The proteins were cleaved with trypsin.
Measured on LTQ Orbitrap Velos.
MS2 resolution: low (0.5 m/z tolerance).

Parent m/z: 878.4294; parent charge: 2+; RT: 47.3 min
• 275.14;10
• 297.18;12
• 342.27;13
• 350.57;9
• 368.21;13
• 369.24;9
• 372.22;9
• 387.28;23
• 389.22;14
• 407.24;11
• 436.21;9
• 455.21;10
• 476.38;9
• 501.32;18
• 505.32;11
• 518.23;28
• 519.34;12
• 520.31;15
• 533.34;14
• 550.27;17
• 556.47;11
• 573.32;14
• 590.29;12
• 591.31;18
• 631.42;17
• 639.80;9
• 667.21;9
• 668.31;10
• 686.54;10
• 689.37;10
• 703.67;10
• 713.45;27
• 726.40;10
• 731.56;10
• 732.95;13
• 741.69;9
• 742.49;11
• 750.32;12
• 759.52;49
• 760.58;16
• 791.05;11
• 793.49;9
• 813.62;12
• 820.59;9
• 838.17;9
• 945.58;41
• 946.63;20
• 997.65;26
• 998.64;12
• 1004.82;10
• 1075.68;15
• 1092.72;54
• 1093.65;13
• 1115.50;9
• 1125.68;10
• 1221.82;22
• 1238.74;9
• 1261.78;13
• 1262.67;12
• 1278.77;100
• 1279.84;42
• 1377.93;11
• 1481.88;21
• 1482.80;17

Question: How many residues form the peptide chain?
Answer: It contains 16 residues.

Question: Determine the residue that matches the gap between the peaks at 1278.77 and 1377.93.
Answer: The peaks are 99.16 apart, matching valine (V) with residue mass 99.07.

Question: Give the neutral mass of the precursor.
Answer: 1754.844 Da, found by subtracting 1.00728 from the m/z and multiplying the difference by 2.

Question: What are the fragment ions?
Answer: {"y4": 518.23, "y5": 631.42, "y6": 759.52, "y8": 945.58, "y9": 1092.72, "y10": 1221.82, "y11": 1278.77, "y12": 1377.93, "b10": 997.65, "b11": 1125.68, "b12": 1238.74, "b14": 1481.88, "y3-NH3": 387.28, "y4-NH3": 501.32, "y6-NH3": 742.49, "y9-NH3": 1075.68, "b8-H2O": 793.49, "y4 isotope": 519.34, "y6 isotope": 760.58, "y8 isotope": 946.63, "b10 isotope": 998.64, "y9 isotope": 1093.65, "y11 isotope": 1279.84, "b14 isotope": 1482.80}

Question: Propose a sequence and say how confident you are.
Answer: YGASVGEFADKLNEQK
Confidence: very high

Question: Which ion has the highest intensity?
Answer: Ion: y11. m/z: 1278.77. Corresponds to the last 11 residues (GEFADKLNEQK), charge 1+.

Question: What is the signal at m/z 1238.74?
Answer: Peak m/z 1238.74 -> b12: the first 12 residues (YGASVGEFADKL), charge 1+.